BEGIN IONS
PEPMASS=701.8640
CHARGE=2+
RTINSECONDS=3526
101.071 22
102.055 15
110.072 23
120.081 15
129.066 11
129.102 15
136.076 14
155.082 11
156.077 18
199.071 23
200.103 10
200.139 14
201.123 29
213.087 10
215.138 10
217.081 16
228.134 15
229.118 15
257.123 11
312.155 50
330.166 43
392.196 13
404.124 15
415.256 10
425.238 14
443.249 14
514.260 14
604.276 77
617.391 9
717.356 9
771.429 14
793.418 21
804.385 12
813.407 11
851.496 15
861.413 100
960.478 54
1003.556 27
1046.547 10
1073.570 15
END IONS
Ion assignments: 392.196 (y3 +MNK); 604.276 (y5 +PD); 717.356 (y6 +L); 804.385 (y7 +S); 861.413 (y8 +G); 960.478 (y9 +V); 1073.570 (y10 +L); 217.081 (b2 +ES); 330.166 (b3 +L); 443.249 (b4 +L); 129.102 (y1-18); 199.071 (b2-18); 312.155 (b3-18); 425.238 (b4-18); 102.055 (a1); 415.256 (a4); 201.123 (int. SL); 213.087 (int. PD)
Rank 1: ESLLVGSLPDMNK
Chance of being right: 99%
Modifications: none
Monoisotopic mass: 1401.7174 Da
Mass error: -2.8 ppm
Bonds covered: 8 of 12
Protein match: Glycogen [starch] synthase, muscle (GYS1, P13807)
Position in protein: 406-418
Taxon: Homo sapiens
Precursor neutral mass: 1401.713 Da
Order not fixed by the main ion series: E1-S2, P9-D10, M11-K13

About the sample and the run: The sample is from Homo sapiens. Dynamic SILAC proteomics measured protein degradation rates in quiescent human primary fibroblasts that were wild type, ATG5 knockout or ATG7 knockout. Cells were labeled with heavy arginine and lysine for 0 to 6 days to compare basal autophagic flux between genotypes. Conditions of this sample: strain: HCA2-hTert; material: primary fibroblasts; genotype: wild type; treatment: heavy SILAC labeling (13C6 Arg, 13C6 Lys); time: 4 days of labeling; medium: SILAC MEM with 15% dialyzed FBS; setting: confluent quiescent culture; fraction: 4. MS/MS fragmentation: HCD.